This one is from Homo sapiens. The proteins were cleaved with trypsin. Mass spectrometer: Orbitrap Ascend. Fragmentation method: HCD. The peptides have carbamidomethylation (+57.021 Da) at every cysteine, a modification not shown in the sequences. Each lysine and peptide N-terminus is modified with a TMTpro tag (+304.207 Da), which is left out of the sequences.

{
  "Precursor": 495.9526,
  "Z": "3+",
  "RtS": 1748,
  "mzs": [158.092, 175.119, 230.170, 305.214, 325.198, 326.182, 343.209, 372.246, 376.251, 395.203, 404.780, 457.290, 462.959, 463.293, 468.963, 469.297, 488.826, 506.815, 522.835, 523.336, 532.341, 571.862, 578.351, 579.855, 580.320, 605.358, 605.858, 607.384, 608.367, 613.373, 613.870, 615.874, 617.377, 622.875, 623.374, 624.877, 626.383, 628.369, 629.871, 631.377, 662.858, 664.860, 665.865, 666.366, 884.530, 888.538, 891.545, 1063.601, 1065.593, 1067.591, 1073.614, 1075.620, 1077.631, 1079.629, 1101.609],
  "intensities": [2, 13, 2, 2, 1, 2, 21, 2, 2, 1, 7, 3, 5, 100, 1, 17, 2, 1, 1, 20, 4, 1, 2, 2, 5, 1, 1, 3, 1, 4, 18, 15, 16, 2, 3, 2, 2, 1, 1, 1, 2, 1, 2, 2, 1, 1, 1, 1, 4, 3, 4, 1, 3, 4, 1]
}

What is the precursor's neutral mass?
Computed: 1484.836 Da. Method: (m/z − 1.00728) × 3.

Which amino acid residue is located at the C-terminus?
R, arginine.

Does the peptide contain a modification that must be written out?
Yes. What should be reported: phosphorylation on S5.

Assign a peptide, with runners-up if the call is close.
AKPAS[Phospho]PAR (almost certain)

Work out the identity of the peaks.
158.09,y1-NH3
175.12,y1
305.21,whole tag
325.20,y3-H2O
326.18,y3-NH3
343.21,y3
376.25,b1
404.78,b2++
463.29,precursor-H3PO4+++
488.83,b4++
506.82,y7-H3PO4++
523.34,b5-H3PO4++
571.86,b6-H3PO4++
580.32,y6-H3PO4
607.38,b7-H3PO4++

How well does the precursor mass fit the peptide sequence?
Calculated m/z: 495.9527; error: -0.1 ppm.

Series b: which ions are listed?
b1, b2 and b4.